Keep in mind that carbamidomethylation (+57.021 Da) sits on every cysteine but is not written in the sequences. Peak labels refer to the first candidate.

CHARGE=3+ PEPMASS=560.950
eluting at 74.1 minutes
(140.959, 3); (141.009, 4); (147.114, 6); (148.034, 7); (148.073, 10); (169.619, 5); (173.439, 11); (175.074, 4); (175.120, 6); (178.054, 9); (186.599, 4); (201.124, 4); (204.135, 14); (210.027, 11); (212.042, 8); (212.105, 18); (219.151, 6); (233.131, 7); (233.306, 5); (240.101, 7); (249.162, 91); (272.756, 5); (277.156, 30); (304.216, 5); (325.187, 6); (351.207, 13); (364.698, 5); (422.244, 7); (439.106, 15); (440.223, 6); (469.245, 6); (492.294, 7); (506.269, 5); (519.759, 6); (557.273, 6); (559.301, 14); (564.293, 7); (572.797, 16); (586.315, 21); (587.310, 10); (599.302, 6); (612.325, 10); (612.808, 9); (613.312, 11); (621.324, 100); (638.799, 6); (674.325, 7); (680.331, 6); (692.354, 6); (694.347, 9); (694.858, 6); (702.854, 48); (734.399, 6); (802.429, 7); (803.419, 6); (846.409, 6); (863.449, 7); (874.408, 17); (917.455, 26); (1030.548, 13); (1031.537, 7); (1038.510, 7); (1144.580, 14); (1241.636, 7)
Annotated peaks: 147.114 = y1 +K | 204.135 = y2 +G | 351.207 = y3 +F | 422.244 = y4 +A | 559.301 = y5 +H | 674.325 = y6 +D | 802.429 = y7 +K | 917.455 = y8 +D | 1030.548 = y9 +I | 1144.580 = y10 +N | 572.797 = y10^2 | 1241.636 = y11 +P | 621.324 = y11^2 | 702.854 = y12^2 +Y | 277.156 = b2 +YL | 440.223 = b3 +Y | 612.325 = y11-H2O^2 | 612.808 = y11-NH3^2 | 694.347 = y12-NH3^2 | 249.162 = a2 | 212.105 = int. PN | 613.312 = y11-NH3^2 iso1
Candidate: YLYPNIDKDHAFGK
Match confidence: firm
Lower-ranked matches: nothing close
Chemical formula: C79H113N19O22 | Share of listed intensity explained: 61% | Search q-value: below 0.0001 | Neutral mass: 1679.828 Da | Order not fixed by the main ion series: Y1-L2

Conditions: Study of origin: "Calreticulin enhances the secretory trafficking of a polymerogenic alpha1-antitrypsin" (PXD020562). Sample organism: Homo sapiens. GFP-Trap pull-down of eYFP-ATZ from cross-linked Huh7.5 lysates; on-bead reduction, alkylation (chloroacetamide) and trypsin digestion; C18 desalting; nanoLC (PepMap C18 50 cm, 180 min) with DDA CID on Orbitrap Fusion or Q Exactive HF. Sample details: strain: Huh7.5; material: hepatoma cells; treatment: transfected with eYFP-ATZ; extract: GFP-Trap pull-down of eYFP-ATZ. The proteins had been digested by trypsin. The fragments were produced by HCD.